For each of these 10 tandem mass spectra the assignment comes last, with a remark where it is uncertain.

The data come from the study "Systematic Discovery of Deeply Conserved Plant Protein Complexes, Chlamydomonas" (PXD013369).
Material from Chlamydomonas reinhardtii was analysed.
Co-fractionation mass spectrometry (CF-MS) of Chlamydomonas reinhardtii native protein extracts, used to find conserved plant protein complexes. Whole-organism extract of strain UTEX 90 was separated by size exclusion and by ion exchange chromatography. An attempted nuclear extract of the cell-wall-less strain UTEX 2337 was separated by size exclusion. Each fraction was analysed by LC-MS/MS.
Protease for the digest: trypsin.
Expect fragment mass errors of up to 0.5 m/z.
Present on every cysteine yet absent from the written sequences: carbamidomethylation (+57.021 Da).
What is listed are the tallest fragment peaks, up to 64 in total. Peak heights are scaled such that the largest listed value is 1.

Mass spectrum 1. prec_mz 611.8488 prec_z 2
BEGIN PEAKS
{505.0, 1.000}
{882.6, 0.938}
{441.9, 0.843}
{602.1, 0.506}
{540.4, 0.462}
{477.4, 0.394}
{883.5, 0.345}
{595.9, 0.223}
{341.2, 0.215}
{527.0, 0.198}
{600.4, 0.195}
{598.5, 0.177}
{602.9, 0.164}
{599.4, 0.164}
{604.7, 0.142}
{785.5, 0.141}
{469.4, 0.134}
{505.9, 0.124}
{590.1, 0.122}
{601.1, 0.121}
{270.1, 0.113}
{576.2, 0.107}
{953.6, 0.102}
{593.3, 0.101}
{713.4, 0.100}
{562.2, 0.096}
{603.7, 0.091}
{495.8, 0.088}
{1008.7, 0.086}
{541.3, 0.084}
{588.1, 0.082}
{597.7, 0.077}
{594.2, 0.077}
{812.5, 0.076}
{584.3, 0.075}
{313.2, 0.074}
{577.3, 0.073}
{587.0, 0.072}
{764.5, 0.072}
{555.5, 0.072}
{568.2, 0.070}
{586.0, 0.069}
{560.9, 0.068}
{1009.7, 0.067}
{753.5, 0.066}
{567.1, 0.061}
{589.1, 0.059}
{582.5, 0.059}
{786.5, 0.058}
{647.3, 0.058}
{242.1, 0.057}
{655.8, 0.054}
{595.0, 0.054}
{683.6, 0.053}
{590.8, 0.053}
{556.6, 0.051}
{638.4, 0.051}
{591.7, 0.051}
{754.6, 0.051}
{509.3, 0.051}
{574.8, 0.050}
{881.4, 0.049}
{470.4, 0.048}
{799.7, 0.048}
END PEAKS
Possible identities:
1. AAAPVVEDKPPK selected as M+1: 99%
From protein: MI domain-containing protein (CHLRE_12g529950v5, A0A2K3D4R1)
Position in protein: 38-49
Fragment annotation: y9++ (505.0), precursor-H2O++ (602.1), y10++ (540.4), y3 (341.2), y4 (469.4), y11++ (576.2), y6 (713.4), y9 (1008.7), y7 (812.5), y5 (584.3), y9 isotope (1009.7), b8 (753.5), b7 (638.4), b6 (509.3), b9 (881.4), y4 isotope (470.4)

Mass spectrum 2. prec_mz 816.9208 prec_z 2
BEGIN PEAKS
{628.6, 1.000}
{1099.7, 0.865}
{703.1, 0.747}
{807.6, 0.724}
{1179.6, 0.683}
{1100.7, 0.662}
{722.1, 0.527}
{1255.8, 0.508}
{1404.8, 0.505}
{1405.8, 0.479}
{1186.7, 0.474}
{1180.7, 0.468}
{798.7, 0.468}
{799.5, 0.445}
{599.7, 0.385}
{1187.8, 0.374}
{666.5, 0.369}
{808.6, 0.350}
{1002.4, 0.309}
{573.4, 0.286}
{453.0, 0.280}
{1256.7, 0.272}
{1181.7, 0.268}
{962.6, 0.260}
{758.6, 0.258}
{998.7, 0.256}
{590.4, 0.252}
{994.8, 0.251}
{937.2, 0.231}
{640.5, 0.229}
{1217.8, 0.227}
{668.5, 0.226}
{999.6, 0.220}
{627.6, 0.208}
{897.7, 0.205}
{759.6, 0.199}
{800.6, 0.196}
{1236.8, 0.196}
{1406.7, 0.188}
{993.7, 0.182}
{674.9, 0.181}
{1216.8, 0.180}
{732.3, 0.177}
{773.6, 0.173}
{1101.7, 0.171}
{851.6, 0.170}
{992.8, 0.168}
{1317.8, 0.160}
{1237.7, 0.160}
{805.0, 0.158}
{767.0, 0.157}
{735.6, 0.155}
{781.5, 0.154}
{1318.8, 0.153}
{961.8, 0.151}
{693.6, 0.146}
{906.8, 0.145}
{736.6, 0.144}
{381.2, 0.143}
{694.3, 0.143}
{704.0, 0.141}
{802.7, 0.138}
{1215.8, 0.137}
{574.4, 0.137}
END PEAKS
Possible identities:
1. VQSMSPEEIENLKK selected as M+1: 99%
From protein: Eukaryotic translation initiation factor 3 subunit L (CHLRE_17g697450v5, A0A2K3CNQ0)
Position in protein: 142-155
Fragment annotation: y9 (1099.7), y12++ (703.1), precursor-H2O++ (807.6), y9 isotope (1100.7), y12 (1404.8), y12 isotope (1405.8), y10 (1186.7), y10 isotope (1187.8), y8 (1002.4), y11 (1317.8), y13++ (767.0), y11 isotope (1318.8)

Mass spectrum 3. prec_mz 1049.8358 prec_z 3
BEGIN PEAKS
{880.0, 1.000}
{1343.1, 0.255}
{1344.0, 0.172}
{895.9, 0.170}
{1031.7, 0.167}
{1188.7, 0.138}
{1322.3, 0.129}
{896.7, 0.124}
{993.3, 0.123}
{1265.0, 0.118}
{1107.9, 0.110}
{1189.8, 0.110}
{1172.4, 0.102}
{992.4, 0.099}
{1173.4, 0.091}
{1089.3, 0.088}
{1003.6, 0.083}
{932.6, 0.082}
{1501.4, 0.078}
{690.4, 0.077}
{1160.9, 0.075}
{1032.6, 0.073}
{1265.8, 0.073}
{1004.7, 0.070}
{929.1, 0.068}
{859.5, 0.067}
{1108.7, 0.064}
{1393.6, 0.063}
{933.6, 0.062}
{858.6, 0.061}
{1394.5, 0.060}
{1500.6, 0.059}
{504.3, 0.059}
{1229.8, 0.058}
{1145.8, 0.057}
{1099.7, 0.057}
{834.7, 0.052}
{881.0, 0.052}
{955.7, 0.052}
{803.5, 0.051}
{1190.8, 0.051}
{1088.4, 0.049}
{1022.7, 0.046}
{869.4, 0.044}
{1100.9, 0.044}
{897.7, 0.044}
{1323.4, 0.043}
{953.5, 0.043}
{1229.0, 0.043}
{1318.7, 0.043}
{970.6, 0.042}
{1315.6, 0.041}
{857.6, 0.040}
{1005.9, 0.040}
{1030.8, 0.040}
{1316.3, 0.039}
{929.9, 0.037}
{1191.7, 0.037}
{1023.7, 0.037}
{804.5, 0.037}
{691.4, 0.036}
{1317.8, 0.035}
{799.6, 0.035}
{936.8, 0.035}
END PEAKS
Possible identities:
1. LQSVANMLLEDDEQELEGQAELWEEVK selected as M+2: 80%
Fragment annotation: y10 (1188.7), b20++ (1107.9), y10 isotope (1189.8), b21++ (1172.4), y8 (1003.6), y7 (932.6), y5 (690.4), y7 isotope (933.6), b15++ (858.6), y4 (504.3), b10 (1099.7), y6 (803.5), b10 isotope (1100.9), b9-NH3 (953.5), b9 (970.6), b8 (857.6), y5 isotope (691.4), y11 (1317.8)

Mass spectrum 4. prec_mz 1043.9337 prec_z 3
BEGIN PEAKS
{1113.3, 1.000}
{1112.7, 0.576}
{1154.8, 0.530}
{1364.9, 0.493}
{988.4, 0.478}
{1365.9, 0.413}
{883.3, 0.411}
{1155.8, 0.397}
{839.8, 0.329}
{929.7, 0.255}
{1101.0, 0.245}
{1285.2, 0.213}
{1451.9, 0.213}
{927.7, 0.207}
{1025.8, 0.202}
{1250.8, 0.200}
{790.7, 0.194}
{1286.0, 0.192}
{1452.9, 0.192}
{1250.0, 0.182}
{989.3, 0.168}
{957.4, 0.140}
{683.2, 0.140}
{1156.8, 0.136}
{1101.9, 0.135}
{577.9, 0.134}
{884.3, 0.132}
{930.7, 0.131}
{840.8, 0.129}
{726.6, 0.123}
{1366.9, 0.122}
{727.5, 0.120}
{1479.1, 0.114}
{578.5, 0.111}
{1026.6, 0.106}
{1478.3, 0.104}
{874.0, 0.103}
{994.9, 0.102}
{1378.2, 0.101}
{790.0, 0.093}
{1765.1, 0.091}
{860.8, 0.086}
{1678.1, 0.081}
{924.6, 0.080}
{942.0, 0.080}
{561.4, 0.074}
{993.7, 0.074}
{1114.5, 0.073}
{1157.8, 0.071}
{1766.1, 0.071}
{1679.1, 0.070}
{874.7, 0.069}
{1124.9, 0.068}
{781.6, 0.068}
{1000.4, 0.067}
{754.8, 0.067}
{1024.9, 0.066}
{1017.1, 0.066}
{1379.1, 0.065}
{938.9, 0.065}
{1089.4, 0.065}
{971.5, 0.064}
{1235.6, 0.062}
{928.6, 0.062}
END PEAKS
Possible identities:
1. ASLSVLRPGLAVTELAVSPLPGAPTAVWTVR selected as M+1: 90%
From protein: Splicing factor 3B subunit 3 (CHLRE_08g372800v5, A0A2K3DHC5)
Position in protein: 432-462
Fragment annotation: y11 (1154.8), y13 (1364.9), b20++ (988.4), y13 isotope (1365.9), b18++ (883.3), y11 isotope (1155.8), b17++ (839.8), y8 (929.7), b23++ (1101.0), b27++ (1285.2), y14 (1451.9), y12-NH3 (1250.8), y14 isotope (1452.9), y13++ (683.2), y11++ (577.9), y8 isotope (930.7), y14++ (726.6), b30++ (1478.3), b10 (994.9), b28++ (1378.2), b16++ (790.0), b18 (1765.1), b17 (1678.1), y4 (561.4), b18 isotope (1766.1), b17 isotope (1679.1), y22++ (1124.9), y9 (1000.4), b15++ (754.8), b26++ (1235.6)

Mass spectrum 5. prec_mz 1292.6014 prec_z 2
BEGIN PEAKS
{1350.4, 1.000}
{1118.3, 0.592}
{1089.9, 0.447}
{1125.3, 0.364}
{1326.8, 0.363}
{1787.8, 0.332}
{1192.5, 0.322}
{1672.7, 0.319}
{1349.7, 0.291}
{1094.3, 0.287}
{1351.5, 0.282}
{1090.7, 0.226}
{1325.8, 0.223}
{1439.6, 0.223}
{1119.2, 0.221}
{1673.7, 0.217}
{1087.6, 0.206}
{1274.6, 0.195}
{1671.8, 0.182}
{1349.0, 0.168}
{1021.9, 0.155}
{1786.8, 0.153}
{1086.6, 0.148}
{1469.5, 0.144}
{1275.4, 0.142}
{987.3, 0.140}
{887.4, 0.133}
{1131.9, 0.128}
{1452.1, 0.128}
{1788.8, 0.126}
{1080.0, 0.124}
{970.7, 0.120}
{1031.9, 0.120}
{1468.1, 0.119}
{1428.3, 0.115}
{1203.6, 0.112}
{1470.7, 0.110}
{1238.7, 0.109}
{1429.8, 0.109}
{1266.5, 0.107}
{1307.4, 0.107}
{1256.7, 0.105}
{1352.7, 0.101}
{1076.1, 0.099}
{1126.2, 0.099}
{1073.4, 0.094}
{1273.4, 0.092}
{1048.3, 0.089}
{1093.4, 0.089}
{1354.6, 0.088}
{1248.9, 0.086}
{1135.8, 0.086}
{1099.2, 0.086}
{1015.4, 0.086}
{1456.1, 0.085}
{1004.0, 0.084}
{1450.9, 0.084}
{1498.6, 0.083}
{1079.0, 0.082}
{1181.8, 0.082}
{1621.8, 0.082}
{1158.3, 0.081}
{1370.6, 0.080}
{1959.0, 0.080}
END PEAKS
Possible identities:
1. EALIEAGIDPDEEDPDSEVVGEVR selected as M+1: 65%
2. SEASRRPYGAYNSQSGGGSAGASPNR: 10%
Fragment annotation, assuming the first: y22++ (1192.5), y15 (1671.8), y16 (1786.8), y10 (1086.6), y21++ (1135.8), y20++ (1079.0)

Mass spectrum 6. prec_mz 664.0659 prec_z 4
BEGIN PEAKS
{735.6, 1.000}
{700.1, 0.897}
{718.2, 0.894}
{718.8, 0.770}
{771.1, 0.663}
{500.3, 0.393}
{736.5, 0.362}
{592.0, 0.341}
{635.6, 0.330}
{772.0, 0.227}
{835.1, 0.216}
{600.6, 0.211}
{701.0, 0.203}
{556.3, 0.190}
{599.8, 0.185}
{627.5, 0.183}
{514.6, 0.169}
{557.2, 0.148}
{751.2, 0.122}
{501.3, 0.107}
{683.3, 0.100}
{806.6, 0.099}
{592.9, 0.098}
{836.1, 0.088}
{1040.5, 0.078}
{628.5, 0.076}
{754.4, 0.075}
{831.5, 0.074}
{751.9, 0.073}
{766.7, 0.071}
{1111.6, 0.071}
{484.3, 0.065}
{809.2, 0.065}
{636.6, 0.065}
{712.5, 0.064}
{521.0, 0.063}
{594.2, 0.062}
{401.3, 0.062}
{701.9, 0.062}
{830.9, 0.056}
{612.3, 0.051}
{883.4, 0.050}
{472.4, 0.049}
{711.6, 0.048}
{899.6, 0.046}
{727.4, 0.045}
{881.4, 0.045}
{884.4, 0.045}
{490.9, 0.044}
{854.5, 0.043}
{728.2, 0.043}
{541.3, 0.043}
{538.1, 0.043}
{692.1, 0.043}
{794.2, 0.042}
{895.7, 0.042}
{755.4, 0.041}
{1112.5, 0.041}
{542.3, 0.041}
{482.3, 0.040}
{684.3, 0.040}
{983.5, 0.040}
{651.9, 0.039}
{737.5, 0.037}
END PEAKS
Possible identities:
1. AAEEVPAGEEGAAAEAPAAEAPKEEEK selected as M+2: 90%
From protein: Hyaluronan/mRNA-binding protein domain-containing protein (CHLRE_09g393358v5, A8J087)
Position in protein: 169-195
Fragment annotation: y14++ (735.6), y13++ (700.1), y22+++ or b16-H2O++ (718.2), y15++ (771.1), b5 (500.3), b13++ (592.0), y12++ (635.6), y17++ (835.1), b12++ (556.3), y11++ (599.8), b14++ (627.5), y15+++ (514.6), y23+++ (751.2), b5 isotope (501.3), y16++ (806.6), b11 (1040.5), b12 (1111.6), b4 (401.3), y18++ (899.6), b9 (854.5), b12 isotope (1112.5), b5-H2O (482.3)

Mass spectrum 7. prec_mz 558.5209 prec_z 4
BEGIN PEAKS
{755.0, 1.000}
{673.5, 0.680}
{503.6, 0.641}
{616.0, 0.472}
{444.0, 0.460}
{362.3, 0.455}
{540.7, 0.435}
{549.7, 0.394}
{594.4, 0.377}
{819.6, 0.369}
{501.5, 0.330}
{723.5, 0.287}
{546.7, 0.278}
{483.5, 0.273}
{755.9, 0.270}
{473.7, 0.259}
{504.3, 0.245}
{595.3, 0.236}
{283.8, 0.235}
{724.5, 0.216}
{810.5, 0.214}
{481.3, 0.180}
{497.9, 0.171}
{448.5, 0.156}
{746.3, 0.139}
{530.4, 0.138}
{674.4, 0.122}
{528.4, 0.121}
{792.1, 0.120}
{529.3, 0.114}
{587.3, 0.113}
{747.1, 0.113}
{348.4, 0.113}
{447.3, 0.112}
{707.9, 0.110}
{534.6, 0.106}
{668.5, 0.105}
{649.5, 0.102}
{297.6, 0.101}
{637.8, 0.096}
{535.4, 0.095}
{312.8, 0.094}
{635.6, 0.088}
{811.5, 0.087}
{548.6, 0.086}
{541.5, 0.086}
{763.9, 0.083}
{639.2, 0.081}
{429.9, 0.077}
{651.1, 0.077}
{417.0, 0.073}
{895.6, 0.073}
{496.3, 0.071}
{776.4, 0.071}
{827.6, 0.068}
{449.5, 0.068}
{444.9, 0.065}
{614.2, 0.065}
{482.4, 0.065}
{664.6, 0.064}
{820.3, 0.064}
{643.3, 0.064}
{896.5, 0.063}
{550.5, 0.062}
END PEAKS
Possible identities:
1. ARVPGIEYDNGLNNN(+0.98)YHQR: 25%
2. ARVPGIEYDNGLNN(+0.98)NYHQR: 25%
3. ARVPGIEYDNGLN(+0.98)NNYHQR: 20%
4. ARVPGIEYDN(+0.98)GLNNNYHQR: 15%
From protein: Peptidase M11 gametolysin domain-containing protein (CHLRE_06g278165v5, A0A2K3DP12)
Position in protein: 537-555
Fragment annotation, assuming the first: y12++ (755.0), y11++ (673.5), y12+++ (503.6), y10++ (616.0), b8++ (444.0), b7++ (362.3), b6 (594.4), y13++ (819.6), b9++ (501.5), b7 (723.5), b5 (481.3), y8++ (530.4), y15-H2O++ (895.6), b5 isotope (482.4), b12++ (643.3)

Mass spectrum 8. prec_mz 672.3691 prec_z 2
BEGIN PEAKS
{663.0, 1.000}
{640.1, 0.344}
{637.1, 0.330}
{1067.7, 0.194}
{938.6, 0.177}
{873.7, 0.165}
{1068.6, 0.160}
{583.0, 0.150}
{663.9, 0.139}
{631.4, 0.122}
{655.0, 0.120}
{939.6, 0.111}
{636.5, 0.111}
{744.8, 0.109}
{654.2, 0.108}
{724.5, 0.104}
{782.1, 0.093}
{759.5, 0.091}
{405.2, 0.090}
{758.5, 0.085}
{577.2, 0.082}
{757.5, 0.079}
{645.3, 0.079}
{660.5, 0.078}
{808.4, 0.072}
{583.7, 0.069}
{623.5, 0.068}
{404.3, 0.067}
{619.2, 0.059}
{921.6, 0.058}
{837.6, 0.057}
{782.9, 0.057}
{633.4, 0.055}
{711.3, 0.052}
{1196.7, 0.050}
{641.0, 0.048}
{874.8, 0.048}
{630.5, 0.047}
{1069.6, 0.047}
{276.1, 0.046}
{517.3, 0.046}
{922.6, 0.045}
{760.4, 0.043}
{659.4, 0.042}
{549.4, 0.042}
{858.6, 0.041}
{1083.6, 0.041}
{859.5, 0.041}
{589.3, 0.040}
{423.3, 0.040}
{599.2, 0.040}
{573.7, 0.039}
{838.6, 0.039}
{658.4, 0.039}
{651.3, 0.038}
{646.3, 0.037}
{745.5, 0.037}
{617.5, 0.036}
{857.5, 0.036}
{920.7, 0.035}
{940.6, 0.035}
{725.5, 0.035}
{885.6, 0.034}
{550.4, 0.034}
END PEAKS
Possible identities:
1. M(+15.99)KETLTSLYIK selected as M+1: 99%
From protein: ATP-dependent Clp protease proteolytic subunit (CHLRE_12g521450v5, A0A2K3D435)
Position in protein: 130-140
Fragment annotation: precursor-H2O++ (663.0), y9 (1067.7), y8 (938.6), y9 isotope (1068.6), y8 isotope (939.6), y6 (724.5), b3 (405.2), y5 (623.5), y8-NH3 (921.6), y7 (837.6), b10 (1196.7), b2 (276.1), b9 (1083.6), y3 (423.3), y7 isotope (838.6), y6 isotope (725.5)

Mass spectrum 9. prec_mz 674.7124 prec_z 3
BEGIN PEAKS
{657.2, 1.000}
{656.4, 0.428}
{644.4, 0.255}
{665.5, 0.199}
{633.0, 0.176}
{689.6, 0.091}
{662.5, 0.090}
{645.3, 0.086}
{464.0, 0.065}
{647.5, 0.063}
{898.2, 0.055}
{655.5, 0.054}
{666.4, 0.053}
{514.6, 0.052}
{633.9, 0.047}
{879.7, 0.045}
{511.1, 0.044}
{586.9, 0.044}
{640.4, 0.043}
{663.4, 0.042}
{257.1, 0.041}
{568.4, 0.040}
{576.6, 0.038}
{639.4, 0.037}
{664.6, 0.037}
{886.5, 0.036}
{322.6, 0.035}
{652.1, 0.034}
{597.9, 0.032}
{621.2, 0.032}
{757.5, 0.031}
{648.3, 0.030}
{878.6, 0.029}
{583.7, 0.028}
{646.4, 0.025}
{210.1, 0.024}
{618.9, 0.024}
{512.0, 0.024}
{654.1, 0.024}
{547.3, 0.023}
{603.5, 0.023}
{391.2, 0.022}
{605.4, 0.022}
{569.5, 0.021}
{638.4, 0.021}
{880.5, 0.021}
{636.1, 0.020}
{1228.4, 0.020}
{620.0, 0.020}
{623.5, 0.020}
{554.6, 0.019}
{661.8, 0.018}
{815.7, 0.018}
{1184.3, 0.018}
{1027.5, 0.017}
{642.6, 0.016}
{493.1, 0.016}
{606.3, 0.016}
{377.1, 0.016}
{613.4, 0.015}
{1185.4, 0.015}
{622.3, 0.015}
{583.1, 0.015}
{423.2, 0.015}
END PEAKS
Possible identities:
1. LLADGRPADLLELPPQFR selected as M+1: 55%
Fragment annotation: y5 (644.4), b12++ (633.0), b13++ or y12-H2O++ (689.6), y5 isotope (645.3), y16++ (898.2), b11++ (568.4), y7 (886.5), y6 (757.5), y4 (547.3)

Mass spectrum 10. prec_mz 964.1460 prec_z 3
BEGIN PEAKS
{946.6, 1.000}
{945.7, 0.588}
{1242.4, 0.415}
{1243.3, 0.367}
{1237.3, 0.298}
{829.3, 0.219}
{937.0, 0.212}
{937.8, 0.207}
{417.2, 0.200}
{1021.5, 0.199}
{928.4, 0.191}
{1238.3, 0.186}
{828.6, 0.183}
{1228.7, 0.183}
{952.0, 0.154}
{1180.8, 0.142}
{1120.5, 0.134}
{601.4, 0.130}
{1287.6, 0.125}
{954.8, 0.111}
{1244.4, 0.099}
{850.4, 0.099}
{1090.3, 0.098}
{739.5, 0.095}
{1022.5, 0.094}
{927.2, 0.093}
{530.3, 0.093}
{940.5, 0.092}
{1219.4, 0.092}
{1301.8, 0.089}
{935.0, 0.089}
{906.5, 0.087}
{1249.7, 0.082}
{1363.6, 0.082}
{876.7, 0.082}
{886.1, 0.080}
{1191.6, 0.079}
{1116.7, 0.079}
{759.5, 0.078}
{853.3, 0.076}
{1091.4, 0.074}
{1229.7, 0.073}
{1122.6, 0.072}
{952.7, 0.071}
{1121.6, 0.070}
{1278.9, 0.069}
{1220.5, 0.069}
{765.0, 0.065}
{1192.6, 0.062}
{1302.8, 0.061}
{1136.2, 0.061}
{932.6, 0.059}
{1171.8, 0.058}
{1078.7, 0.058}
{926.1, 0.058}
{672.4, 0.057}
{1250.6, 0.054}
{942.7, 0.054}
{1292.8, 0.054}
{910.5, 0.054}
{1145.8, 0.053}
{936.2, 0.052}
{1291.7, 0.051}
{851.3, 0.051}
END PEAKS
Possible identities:
1. LKGAQNTYAMLSTFNEVDM(+15.99)SAAIELR selected as M+1: 98%
From protein: dihydrolipoyllysine-residue succinyltransferase (CHLRE_07g343700v5, A8ITS8)
Position in protein: 237-262
Fragment annotation: b23++ (1237.3), y3 (417.2), y9 (1021.5), b22++ (1180.8), y10 (1120.5), y5 (601.4), y15++ (850.4), y9 isotope (1022.5), y4 (530.3), b24++ (1301.8), b17++ (935.0), y8 or y16++ (906.5), y11 (1249.7), y12 (1363.6), b11 (1191.6), y7 (759.5), y10 isotope (1121.6), b11 isotope (1192.6), b10 (1078.7), y6 (672.4), y11 isotope (1250.6)